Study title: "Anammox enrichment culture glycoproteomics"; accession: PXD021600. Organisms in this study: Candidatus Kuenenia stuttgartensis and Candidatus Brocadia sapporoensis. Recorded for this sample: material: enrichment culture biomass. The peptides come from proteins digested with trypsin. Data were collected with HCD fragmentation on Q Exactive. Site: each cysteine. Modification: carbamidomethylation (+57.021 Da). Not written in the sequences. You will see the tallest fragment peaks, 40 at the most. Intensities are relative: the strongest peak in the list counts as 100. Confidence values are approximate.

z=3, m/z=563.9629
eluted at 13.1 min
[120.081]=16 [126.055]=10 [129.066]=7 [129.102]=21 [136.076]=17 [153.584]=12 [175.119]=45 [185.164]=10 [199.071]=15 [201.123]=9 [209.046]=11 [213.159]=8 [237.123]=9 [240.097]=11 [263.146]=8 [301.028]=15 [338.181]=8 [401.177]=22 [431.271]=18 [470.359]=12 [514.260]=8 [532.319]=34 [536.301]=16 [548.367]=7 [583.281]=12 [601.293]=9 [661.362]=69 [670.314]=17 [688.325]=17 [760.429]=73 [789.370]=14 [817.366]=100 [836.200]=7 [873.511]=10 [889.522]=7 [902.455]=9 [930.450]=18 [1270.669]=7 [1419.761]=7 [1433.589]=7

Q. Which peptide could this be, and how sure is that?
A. REDISSEIVETQKR, 99%

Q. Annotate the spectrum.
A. 817.366 (b7); 760.429 (y6); 661.362 (y5); 175.119 (y1); 532.319 (y4); 401.177 (b3); 930.450 (b8); 431.271 (y3); 670.314 (b6-H2O); 688.325 (b6); 789.370 (a7); 583.281 (b5-H2O); 185.164 (IV-CO internal); 873.511 (y7); 902.455 (a8); 201.123 (IS internal); 601.293 (b5); 514.260 (b4); 213.159 (IV internal)

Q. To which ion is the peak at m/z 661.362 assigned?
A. The ion at m/z 661.362 is y5, corresponding to the last 5 residues (ETQKR), charge 1+.